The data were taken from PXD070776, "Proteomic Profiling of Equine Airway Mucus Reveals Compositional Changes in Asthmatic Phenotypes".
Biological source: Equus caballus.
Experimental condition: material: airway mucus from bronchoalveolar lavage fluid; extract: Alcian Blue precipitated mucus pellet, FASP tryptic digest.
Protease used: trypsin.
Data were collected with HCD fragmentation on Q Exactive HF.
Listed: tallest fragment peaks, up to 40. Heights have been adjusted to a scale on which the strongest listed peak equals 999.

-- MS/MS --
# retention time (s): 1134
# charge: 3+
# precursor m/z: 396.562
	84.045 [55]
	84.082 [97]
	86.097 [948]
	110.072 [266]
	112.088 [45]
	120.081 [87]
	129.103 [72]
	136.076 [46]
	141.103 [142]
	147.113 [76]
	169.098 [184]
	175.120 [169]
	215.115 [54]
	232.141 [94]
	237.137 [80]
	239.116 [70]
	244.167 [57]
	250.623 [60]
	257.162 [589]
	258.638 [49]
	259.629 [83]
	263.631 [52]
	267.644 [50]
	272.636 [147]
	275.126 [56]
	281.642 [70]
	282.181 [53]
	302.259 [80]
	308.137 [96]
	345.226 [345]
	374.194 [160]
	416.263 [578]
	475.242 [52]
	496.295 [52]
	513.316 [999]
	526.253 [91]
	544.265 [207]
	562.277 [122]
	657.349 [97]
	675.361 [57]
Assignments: 86.097: imm. L/I | 110.072: imm. H | 112.088: imm. R-NH3 | 141.103: int. PA-CO | 169.098: int. PA | 175.120: y(1) | 215.115: y(2)-NH3 | 232.141: y(2) | 237.137: b(2) | 239.116: int. HT | 257.162: y(5) 2+ | 272.636: b(5)-H2O 2+ | 275.126: int. HH | 281.642: b(5) 2+ | 282.181: int. LPA | 345.226: y(3) | 374.194: b(3) | 416.263: y(4) | 475.242: b(4) | 496.295: y(5)-NH3 | 513.316: y(5) | 544.265: b(5)-H2O | 562.277: b(5) | 657.349: b(6)-H2O | 675.361: b(6)
Candidates:
* VHHTSLPALGR (prob. 99%)
Mods: none | Elemental formula: C52H86N18O14 | Calculated mass: 1186.6571 Da | Intensity explained: 84% | Backbone bonds with an ion: 9 of 10 | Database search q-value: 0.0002 | Taxon: Equus caballus | Precursor neutral mass: 1186.664 Da